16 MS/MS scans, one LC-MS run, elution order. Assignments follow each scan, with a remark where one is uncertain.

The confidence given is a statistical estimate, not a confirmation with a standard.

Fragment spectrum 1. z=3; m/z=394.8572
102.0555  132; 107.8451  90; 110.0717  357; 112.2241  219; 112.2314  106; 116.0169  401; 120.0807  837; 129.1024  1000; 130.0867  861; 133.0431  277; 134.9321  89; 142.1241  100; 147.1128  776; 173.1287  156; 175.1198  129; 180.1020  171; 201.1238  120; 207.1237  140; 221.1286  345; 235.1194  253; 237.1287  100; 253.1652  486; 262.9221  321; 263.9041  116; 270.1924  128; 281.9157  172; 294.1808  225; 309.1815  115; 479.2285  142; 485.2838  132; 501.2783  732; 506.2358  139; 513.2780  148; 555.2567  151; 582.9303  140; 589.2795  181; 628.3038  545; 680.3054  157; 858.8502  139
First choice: LRENDC[Carbamidomethyl]TFK [0.90]
Mods: carbamidomethylation on C6 | Chemical formula: C49H79N15O17S | Calculated mass: 1181.5499 Da | Share of listed intensity explained: 53%
Identified fragments: 102.0555 is Imm-E | 120.0807 is Imm-F | 129.1024 is y1-H2O | 130.0867 is y1-NH3 | 133.0431 is Imm-C(cam) | 147.1128 is y1 | 253.1652 is b2-NH3 | 270.1924 is b2 | 294.1808 is y2 | 485.2838 is a4 | 513.2780 is b4 | 555.2567 is y4 | 628.3038 is b5

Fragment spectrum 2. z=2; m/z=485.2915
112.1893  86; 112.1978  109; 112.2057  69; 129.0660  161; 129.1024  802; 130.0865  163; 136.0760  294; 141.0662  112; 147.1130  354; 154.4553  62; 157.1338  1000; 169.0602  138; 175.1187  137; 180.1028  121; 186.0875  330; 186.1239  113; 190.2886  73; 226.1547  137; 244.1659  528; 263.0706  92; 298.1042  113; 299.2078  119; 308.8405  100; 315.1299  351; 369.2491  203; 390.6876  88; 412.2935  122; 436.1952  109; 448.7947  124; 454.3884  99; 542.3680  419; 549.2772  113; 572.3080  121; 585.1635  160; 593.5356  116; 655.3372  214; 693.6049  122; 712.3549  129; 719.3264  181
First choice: ANEILGKPK [0.90]
Mods: none | Chemical formula: C43H76N12O13 | Calculated mass: 968.5655 Da | Share of listed intensity explained: 45%
Identified fragments: 129.1024 is y1-H2O | 130.0865 is y1-NH3 | 147.1130 is y1 | 169.0602 is b2-NH3 | 186.0875 is b2 | 226.1547 is y2-H2O | 244.1659 is y2 | 298.1042 is b3-NH3 | 299.2078 is int LGK | 315.1299 is b3 | 412.2935 is int ILGK | 542.3680 is y5

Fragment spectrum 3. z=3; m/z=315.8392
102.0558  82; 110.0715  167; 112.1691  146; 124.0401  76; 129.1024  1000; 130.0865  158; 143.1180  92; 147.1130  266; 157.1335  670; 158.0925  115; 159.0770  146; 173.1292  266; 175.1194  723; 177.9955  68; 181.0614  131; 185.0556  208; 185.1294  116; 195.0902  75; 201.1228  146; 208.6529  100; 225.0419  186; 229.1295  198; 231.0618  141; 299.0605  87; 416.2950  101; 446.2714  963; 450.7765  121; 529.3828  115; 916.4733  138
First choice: DDDALLKR [0.75]
Identified fragments: 158.0925 is y1-NH3 | 175.1194 is y1 | 208.6529 is y3^2 | 231.0618 is b2 | 416.2950 is y3 | 529.3828 is y4

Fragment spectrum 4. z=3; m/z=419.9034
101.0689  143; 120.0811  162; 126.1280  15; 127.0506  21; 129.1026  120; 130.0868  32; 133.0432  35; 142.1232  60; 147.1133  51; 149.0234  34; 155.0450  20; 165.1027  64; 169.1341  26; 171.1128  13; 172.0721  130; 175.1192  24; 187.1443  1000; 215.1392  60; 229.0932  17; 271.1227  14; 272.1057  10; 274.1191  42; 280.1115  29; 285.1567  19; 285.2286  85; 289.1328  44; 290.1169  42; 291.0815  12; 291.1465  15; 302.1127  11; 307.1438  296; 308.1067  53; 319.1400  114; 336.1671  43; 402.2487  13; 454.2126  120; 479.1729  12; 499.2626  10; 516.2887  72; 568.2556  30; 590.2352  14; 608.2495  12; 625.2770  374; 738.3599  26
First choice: KLTQDGVNNIR [0.60]
Identified fragments: 175.1192 is y1 | 402.2487 is y3 | 499.2626 is y4-NH3 | 516.2887 is y4
Likely co-fragmented peptide: TLGNFC[Carbamidomethyl]K, 2+, precursor 420.21. Ions: 147.1133 is y1 | 215.1392 is b2 | 307.1438 is y2 | 454.2126 is y3 | 568.2556 is y4 | 625.2770 is y5 | 738.3599 is y6

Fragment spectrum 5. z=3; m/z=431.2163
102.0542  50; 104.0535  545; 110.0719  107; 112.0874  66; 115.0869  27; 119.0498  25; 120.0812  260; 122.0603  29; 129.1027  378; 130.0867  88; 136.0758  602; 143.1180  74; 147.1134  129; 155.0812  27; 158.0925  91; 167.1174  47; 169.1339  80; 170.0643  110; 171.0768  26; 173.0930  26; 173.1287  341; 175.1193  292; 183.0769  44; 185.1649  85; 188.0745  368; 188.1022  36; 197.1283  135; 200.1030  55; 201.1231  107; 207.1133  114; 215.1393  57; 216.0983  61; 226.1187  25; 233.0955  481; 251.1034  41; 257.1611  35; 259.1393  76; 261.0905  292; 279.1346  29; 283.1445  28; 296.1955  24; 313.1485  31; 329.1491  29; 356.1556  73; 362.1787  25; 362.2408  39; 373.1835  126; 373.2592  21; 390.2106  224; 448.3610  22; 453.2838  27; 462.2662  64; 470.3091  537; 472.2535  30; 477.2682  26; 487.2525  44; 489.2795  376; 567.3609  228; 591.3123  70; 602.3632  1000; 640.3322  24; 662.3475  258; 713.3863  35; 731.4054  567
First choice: AQAYFAYDSKK [0.70]
Identified fragments: 120.0812 is Imm-F | 129.1027 is y1-H2O | 130.0867 is y1-NH3 | 136.0758 is Imm-Y | 147.1134 is y1 | 183.0769 is b2-NH3 | 200.1030 is b2 | 362.2408 is y3 | 477.2682 is y4 | 640.3322 is y5
Likely co-fragmented peptide: MELVNTR, 2+, precursor 431.73. Ions: 175.1193 is y1 | 261.0905 is b2 | 390.2106 is y3 | 489.2795 is y4 | 602.3632 is y5 | 731.4054 is y6

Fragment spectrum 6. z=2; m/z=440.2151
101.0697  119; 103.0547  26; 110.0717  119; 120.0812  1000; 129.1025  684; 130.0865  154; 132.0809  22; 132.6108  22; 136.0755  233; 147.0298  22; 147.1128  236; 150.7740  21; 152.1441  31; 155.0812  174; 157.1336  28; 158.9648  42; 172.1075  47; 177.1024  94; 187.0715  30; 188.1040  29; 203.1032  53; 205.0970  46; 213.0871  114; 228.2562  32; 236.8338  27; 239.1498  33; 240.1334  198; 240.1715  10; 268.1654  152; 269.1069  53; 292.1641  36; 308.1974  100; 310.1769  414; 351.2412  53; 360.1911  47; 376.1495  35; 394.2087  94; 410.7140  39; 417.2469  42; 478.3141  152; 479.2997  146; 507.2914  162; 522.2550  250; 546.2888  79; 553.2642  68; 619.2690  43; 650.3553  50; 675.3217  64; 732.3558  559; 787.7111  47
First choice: FGEEERL [0.60]
Identified fragments: 120.0812 is Imm-F | 177.1024 is a2 | 205.0970 is b2 | 417.2469 is y3 | 546.2888 is y4 | 675.3217 is y5 | 732.3558 is y6

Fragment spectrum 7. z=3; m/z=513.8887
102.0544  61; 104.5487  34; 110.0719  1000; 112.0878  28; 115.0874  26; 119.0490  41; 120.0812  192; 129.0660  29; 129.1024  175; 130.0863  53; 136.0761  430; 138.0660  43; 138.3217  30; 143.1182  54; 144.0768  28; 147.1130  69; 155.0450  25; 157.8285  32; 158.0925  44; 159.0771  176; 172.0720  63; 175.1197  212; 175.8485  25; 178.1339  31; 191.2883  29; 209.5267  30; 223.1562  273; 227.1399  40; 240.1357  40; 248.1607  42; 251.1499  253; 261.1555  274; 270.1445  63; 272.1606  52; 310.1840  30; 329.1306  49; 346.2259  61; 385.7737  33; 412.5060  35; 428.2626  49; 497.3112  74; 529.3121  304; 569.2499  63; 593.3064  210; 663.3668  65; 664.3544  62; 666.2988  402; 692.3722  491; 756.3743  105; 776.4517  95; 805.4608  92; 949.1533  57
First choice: NGIEC[Carbamidomethyl]YHPC[Carbamidomethyl]AYR [0.65]
Identified fragments: 102.0544 is Imm-E | 110.0719 is Imm-H | 112.0878 is Imm-R-NH3 | 136.0761 is Imm-Y | 144.0768 is a2 | 155.0450 is b2-NH3 | 158.0925 is y1-NH3 | 172.0720 is b2 | 175.1197 is y1 | 329.1306 is int PC[Carbamidomethyl]A | 569.2499 is y4 | 666.2988 is y5

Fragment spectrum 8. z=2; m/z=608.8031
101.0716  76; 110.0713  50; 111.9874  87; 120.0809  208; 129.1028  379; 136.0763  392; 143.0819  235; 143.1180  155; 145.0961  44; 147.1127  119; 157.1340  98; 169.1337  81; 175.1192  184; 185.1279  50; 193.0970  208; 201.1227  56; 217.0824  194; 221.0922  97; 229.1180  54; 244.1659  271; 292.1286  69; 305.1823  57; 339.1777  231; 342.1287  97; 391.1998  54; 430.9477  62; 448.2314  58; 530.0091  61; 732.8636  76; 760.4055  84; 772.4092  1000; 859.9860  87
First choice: TDIDPVQWSR [0.65]
Identified fragments: 101.0716 is Imm-Q | 175.1192 is y1 | 217.0824 is b2 | 448.2314 is y3 | 772.4092 is y6

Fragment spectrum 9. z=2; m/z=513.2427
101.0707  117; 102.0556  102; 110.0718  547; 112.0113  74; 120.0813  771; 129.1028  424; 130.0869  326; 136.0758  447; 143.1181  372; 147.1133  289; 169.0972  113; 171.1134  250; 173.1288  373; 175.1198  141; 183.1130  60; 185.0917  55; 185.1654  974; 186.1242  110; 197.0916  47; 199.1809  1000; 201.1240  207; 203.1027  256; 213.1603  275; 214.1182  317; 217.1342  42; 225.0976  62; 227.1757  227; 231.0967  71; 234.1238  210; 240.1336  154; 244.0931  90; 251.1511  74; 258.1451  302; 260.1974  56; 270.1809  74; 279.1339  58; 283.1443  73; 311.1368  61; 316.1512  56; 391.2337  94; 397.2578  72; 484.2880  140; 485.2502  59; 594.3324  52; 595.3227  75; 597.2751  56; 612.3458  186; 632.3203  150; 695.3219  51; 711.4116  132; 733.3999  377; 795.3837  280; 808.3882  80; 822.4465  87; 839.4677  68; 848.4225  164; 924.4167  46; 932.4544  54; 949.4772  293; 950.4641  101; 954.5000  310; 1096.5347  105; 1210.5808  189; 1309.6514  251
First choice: TEYFYFR [0.85]
Mods: none | Chemical formula: C51H64N10O13 | Calculated mass: 1024.4654 Da | Share of listed intensity explained: 18%
Identified fragments: 102.0556 is Imm-E | 120.0813 is Imm-F | 136.0758 is Imm-Y | 175.1198 is y1 | 203.1027 is a2 | 231.0967 is b2 | 485.2502 is y3 | 632.3203 is y4 | 795.3837 is y5 | 924.4167 is y6
Likely co-fragmented peptide: LVGLSIDQVQSHLK, 3+, precursor 512.96. Ions: 147.1133 is y1 | 213.1603 is b2 | 260.1974 is y2 | 270.1809 is b3 | 397.2578 is y3 | 484.2880 is y4 | 612.3458 is y5 | 711.4116 is y6 | 839.4677 is y7 | 954.5000 is y8

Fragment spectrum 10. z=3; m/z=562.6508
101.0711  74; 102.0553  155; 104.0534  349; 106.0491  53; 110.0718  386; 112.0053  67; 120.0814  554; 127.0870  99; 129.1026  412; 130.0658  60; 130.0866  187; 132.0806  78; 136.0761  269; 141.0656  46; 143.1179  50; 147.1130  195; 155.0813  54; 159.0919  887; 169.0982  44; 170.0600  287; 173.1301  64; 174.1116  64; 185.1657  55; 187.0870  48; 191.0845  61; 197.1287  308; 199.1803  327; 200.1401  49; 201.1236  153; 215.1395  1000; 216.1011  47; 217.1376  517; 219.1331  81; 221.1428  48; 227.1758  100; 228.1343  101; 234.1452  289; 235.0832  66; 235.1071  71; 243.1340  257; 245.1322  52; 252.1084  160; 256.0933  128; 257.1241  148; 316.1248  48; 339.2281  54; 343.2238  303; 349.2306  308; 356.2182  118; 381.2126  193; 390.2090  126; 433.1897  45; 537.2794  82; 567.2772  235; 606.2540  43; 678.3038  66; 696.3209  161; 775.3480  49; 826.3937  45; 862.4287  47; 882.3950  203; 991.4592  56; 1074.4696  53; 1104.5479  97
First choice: ILEIIIETGDEGQKK [0.85]
Mods: none | Chemical formula: C74H128N18O26 | Calculated mass: 1684.9247 Da | Share of listed intensity explained: 16%
Identified fragments: 101.0711 is Imm-Q | 102.0553 is Imm-E | 129.1026 is y1-H2O | 130.0866 is y1-NH3 | 147.1130 is y1 | 199.1803 is a2 | 227.1758 is b2 | 356.2182 is b3 | 862.4287 is y8 | 1104.5479 is y10
Likely co-fragmented peptide: EIWEADFSK, 2+, precursor 562.77. Ions: 234.1452 is y2 | 243.1340 is b2 | 381.2126 is y3 | 567.2772 is y5 | 696.3209 is y6 | 882.3950 is y7

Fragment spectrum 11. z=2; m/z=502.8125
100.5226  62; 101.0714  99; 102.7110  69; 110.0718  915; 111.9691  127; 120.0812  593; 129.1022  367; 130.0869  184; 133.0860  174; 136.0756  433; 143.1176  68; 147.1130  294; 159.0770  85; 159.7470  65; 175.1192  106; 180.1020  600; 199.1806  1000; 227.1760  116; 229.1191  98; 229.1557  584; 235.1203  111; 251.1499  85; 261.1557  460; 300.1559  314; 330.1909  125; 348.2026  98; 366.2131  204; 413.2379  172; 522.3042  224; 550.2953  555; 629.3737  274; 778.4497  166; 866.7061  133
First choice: unknown

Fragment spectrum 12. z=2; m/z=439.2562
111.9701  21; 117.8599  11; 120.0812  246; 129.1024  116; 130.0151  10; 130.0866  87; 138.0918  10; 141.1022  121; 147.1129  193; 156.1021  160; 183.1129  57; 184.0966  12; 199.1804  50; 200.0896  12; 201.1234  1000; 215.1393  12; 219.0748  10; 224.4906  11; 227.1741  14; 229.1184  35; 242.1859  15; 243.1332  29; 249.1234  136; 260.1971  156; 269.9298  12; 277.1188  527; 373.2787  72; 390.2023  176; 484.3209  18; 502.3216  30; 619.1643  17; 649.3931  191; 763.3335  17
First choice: DIFEILK [0.75]; or DIFEIIK [0.15]
Identified fragments for the first candidate: 120.0812 is Imm-F | 129.1024 is y1-H2O | 130.0866 is y1-NH3 | 147.1129 is y1 | 199.1804 is int IL-CO | 201.1234 is a2 | 215.1393 is int EI-CO | 227.1741 is int IL | 229.1184 is b2 | 242.1859 is y2-H2O | 243.1332 is int EI | 249.1234 is int FE-CO | 260.1971 is y2 | 277.1188 is int FE | 373.2787 is y3 | 390.2023 is int IFE | 502.3216 is y4 | 649.3931 is y5

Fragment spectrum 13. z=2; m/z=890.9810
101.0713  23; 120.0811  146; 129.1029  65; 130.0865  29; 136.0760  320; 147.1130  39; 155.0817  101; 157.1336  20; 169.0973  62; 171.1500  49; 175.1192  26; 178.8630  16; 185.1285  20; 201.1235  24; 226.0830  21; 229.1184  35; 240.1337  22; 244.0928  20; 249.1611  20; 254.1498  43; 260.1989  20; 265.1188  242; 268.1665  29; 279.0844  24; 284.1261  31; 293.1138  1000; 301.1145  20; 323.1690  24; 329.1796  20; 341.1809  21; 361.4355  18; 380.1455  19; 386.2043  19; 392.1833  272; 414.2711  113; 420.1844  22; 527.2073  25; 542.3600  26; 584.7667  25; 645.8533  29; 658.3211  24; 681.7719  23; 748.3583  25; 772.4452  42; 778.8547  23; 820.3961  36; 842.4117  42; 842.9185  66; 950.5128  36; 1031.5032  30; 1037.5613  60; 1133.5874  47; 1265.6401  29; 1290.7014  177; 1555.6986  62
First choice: YEVVPGVSSFTAAAAAIK [0.90]
Mods: none | Chemical formula: C82H129N19O25 | Calculated mass: 1779.9407 Da | Share of listed intensity explained: 71%
Identified fragments: 120.0811 is Imm-F | 129.1029 is y1-H2O | 130.0865 is y1-NH3 | 136.0760 is Imm-Y | 147.1130 is y1 | 155.0817 is int PG | 157.1336 is int AI-CO | 185.1285 is int AI | 201.1235 is int EV-CO | 229.1184 is int EV | 254.1498 is int VPG | 260.1989 is y2 | 265.1188 is a2 | 293.1138 is b2 | 341.1809 is int PGVS | 392.1833 is b3 | 645.8533 is y14^2 | 950.5128 is y10 | 1037.5613 is y11 | 1290.7014 is y14

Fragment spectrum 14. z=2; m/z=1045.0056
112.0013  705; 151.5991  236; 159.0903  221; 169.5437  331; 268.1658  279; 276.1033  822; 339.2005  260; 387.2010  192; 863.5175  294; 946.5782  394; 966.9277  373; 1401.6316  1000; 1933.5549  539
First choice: no reliable match

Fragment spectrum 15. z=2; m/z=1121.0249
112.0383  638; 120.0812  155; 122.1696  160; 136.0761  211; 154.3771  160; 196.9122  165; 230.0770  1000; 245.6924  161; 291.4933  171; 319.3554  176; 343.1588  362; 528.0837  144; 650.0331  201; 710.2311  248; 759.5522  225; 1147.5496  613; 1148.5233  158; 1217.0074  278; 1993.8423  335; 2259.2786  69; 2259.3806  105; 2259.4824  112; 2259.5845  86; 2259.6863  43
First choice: unknown

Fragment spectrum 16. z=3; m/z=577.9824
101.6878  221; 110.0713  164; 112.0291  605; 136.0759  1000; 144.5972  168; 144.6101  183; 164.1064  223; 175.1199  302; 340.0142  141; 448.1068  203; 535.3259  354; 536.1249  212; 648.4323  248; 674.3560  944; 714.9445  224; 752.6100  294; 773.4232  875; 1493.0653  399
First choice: not identified

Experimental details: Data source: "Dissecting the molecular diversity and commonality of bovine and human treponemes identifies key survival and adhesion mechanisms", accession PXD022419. Sample conditions: organism: Treponema pedis; material: cell pellet. Digested with trypsin. Instrument of acquisition: Q Exactive.